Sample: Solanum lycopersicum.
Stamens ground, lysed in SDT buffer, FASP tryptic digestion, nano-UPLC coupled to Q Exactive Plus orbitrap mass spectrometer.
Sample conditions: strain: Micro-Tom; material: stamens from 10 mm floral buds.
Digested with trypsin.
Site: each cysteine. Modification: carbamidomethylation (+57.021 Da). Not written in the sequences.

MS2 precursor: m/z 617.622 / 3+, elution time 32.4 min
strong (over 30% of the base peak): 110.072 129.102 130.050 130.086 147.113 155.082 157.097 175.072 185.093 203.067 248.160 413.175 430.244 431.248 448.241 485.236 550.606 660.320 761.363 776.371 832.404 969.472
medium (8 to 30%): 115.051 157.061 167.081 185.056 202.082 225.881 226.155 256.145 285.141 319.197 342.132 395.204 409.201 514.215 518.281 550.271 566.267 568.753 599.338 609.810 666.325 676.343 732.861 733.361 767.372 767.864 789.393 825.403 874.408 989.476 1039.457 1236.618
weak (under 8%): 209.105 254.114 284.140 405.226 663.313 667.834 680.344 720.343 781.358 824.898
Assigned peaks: immonium H at 110.072; y1-H2O at 129.102; y1-NH3 at 130.086; y1 at 147.113; internal PG at 155.082; internal SP-CO at 157.097; internal SP-H2O at 167.081; a2 at 175.072; b2-H2O at 185.056; internal SP at 185.093; internal SN at 202.082; b2 at 203.067; internal HA at 209.105; y2 at 248.160; y3 at 319.197; internal PDE at 342.132; internal PGLH at 405.226; internal PSNN at 413.175; y4 at 448.241; y9^2 at 485.236; internal PDEAT at 514.215; y16^3 at 550.271; y12-H2O^2 at 609.810; y6 at 660.320; y14^2 at 732.861; y7 at 761.363; y15-H2O^2 at 767.372; y15-NH3^2 at 767.864; y15^2 at 776.371; y16^2 at 824.898; y16^2 isotope at 825.403; y8 at 832.404; y9 at 969.472; y12 at 1236.618
Possible sequences:
* DSPSNNPGLHATPDEATK (firm)
Calculated monoisotopic mass: 1849.8442 Da
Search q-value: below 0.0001
Order not shown by the fragments: D1-S2, P7-L9, P13-D14